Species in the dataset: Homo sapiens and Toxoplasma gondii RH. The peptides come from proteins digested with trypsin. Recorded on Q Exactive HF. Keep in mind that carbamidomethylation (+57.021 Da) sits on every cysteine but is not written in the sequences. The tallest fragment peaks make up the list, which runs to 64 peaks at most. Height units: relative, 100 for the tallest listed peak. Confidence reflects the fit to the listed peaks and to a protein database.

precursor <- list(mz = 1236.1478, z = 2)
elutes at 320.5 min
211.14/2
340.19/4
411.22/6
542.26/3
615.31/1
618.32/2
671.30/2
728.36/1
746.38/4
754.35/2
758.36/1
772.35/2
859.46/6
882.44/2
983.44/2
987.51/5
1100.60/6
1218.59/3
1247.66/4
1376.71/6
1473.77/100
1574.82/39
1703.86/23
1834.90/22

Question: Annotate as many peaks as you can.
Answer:
ion	m/z
y5	618.32
y6	746.38
y7	859.46
y8	987.51
y9	1100.60
y10	1247.66
y11	1376.71
y12	1473.77
y13	1574.82
y14	1703.86
y15	1834.90
y6-H2O	728.36
internal-LP	211.14
internal-PLE	340.19
internal-PLEA	411.22
internal-PLEAM	542.26
internal-PEFLQ	615.31
internal-PLEAME	671.30

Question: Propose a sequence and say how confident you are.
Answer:
1) LLPLEAMETPEFLQLQNEISR [0.99]

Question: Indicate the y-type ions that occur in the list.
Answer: y5, y6, y7, y8, y9, y10, y11, y12, y13, y14 and y15.